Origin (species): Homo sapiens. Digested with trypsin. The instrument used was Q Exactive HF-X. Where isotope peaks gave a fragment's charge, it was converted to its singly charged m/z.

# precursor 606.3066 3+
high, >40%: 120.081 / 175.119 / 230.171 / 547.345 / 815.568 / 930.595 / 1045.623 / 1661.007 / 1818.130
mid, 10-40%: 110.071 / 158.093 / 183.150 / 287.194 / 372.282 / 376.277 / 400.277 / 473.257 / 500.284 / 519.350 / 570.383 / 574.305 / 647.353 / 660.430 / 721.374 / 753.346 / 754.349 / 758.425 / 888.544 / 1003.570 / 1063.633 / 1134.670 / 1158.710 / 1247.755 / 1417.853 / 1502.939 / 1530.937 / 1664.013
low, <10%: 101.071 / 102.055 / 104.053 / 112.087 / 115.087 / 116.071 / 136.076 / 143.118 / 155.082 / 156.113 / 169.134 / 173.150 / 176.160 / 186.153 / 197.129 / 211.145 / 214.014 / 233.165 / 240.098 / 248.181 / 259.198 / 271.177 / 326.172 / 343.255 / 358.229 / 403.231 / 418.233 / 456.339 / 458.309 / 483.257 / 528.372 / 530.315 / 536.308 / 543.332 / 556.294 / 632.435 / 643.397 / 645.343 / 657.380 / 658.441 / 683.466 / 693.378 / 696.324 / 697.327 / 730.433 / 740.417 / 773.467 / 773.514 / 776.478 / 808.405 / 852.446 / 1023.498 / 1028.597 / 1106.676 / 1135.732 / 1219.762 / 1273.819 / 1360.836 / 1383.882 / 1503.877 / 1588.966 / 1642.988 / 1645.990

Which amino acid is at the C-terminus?
It is arginine (R).

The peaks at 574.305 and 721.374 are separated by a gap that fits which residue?
The interval measures 147.069 and matches phenylalanine (F), residue mass 147.068.

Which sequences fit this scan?
[+229.1629]-QDTFSGTGFFPLDR
Posterior probability: 99%

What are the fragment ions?
Q immonium (101.071), R-NH3 immonium (112.087), F immonium (120.081), y1-NH3 (158.093), y1 (175.119), tag ion (230.171), int(PLD) (326.172), b1 (358.229), y3 (403.231), b2 (473.257), y4-NH3 (483.257), y4 (500.284), b3-H2O (556.294), b3 (574.305), y5 (647.353), a4 (693.378), b4 (721.374), b5 (808.405), b8 (1023.498)

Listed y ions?
y1, y3, y4 and y5.

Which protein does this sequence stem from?
Ubiquitin carboxyl-terminal hydrolase 15 (USP15, Q9Y4E8), residues 933 to 946.

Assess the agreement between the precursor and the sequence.
The error is -0.8 ppm relative to the theoretical m/z of 606.3071.